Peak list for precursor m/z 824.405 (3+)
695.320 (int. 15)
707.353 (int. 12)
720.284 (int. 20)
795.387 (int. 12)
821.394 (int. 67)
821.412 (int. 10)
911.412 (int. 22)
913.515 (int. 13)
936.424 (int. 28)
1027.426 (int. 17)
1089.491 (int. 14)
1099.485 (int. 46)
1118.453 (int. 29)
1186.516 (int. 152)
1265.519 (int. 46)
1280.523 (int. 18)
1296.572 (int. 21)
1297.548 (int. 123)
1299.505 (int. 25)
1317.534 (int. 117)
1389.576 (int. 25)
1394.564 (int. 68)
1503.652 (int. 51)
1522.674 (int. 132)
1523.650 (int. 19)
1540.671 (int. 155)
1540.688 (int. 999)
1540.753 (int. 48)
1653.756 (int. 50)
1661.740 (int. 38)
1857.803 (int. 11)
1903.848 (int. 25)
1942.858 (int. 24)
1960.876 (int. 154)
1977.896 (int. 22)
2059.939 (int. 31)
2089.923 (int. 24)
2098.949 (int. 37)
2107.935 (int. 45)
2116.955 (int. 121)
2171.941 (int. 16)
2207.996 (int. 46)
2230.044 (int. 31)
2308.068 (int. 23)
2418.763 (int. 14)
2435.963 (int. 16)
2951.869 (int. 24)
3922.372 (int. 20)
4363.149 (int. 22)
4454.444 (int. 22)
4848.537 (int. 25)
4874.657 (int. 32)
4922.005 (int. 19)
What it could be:
1) AGILGVGSYLPEQSYDNFHFEK (99%)
Monoisotopic mass: 2470.1805 Da | Bonds covered: 12 of 21 | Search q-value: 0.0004 | Protein: Beta-ketoacyl-[acyl-carrier-protein] synthase III (fabH, Q18B40) | Protein positions: 5-26 | Organism: Clostridioides difficile | Order taken from the database: A1-I3, S8-Y9, P11-Q13, F18-K22
Annotated peaks:
mz,ion
707.353,y5
720.284,internal PEQSYD
821.394,y6
913.515,b10-H2O
936.424,y7
1099.485,y8
1186.516,y9
1296.572,y10-H2O
1297.548,y10-NH3
1523.650,y12-NH3
1540.671,y12
1653.756,y13
1903.848,y15
1942.858,y16-H2O
1960.876,y16
2059.939,y17
2098.949,y18-H2O
2116.955,y18
2230.044,y19
2308.068,b21-NH3

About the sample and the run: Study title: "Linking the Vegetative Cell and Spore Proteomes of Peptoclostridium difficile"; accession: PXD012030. The biological source of the sample is Clostridioides difficile 630. The study compares the proteomes of Peptoclostridium difficile vegetative cells and spores. 15N-labelled vegetative cells are mixed with unlabelled spores for relative quantification of proteins shared or specific to each cell form. Sample details: strain: 630; method: 15N metabolic labelling; ZIC-HILIC fractionation; nanoLC FT-ICR MS/MS. Protein digestion was performed with trypsin.